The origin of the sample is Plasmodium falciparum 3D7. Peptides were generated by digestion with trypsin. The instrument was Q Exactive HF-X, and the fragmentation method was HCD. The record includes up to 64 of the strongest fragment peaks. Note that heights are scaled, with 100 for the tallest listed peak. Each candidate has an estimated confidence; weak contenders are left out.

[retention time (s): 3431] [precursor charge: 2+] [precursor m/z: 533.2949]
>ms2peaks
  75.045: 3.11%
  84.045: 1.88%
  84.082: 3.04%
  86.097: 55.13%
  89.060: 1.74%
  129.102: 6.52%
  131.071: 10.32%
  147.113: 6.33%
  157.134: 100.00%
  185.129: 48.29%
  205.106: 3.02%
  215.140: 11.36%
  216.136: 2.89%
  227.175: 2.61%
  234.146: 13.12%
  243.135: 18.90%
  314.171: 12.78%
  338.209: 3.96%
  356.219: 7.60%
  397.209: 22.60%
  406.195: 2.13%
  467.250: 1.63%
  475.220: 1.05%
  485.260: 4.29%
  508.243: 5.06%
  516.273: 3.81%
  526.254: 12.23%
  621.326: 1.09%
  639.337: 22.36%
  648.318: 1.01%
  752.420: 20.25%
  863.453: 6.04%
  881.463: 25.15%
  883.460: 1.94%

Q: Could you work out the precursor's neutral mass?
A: 1064.575 Da, found by subtracting 1.00728 from the m/z and multiplying the difference by 2.

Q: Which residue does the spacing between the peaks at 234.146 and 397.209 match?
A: The gap equals 163.063 and corresponds to tyrosine (Y), which has a residue mass of 163.063.

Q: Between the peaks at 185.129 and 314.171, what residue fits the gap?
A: Gap of 129.042 observed, consistent with residue mass 129.043 for glutamate (E).

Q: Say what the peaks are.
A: y1 +K (147.113); y2 +S (234.146); y3 +Y (397.209); y4 +E (526.254); y5 +L (639.337); y6 +I (752.420); y7 +E (881.463); b2 +AL (185.129); b3 +E (314.171); y1-18 (129.102); y2-18 (216.136); y4-18 (508.243); y5-18 (621.326); y7-18 (863.453); a2 (157.134); internal LE-28 (215.140); internal IL (227.175); internal LE (243.135); internal LEI-18 (338.209); internal LEI (356.219); internal LEY (406.195); internal EILE (485.260); imm E-18 (84.045); imm K-17 (84.082); imm L/I (86.097)

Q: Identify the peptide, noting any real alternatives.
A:
1. ALEILEYSK (0.99)